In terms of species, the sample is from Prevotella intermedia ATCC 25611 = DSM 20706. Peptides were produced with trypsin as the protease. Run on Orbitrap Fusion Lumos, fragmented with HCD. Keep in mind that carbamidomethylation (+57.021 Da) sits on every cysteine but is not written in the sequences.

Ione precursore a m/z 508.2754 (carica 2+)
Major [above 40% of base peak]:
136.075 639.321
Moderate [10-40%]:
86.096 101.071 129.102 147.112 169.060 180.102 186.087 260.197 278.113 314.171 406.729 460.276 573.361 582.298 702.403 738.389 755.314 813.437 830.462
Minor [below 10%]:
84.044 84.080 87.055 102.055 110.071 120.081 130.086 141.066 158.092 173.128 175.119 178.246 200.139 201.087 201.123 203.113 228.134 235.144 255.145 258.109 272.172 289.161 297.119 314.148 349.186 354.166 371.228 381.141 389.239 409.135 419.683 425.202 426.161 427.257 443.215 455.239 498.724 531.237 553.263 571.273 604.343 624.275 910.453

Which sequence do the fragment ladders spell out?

The precursor ion at m/z 508.2754 carries charge 2+, so its neutral mass is 1014.536 Da.

y series (read from the C-terminus; start 19.018, water plus a proton):
y1 147.112: +128.094 = K
y2 260.197: +113.085 = L/I
y3 389.239: +129.042 = E
y4 460.276: +71.037 = A
y5 573.361: +113.085 = L/I
y6 702.403: +129.042 = E
y7 830.462: +128.059 = Q
From the end of the y ladder to the whole peptide (MH+): 185.08 = a gap that could be A + N, or G + Q

b ladder, read from the N-terminal end, beginning with a proton (1.007):
b2 186.087: +185.080 = a gap that could be A + N, or G + Q
b3 314.148: +128.061 = Q

What the steps support is {185.080}QELAELK; they leave the rest open. Any L could be I.

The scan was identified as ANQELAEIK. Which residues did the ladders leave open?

AN weighs 185.080, for the gap of 185.080.
Calculated mass 1014.535 Da; observed 1014.536 Da.

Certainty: secure
Fragment assignments: 147.11: y1+, 260.20: y2+, 389.24: y3+, 460.28: y4+, 573.36: y5+, 702.40: y6+, 830.46: y7+, 186.09: b2+, 314.15: b3+, 129.10: y1-H2O+, 130.09: y1-NH3+, 371.23: y3-H2O+, 813.44: y7-NH3+, 406.73: y7-H2O++, 169.06: b2-NH3+, 297.12: b3-NH3+, 426.16: b4-NH3+, 158.09: a2+, 314.17: internal ELA, 427.26: internal LAEI, 443.22: internal ELAE, 84.04: E-H2O immonium, 84.08: K-NH3 immonium, 86.10: L/I immonium, 87.06: N immonium, 101.07: Q immonium, 102.06: E immonium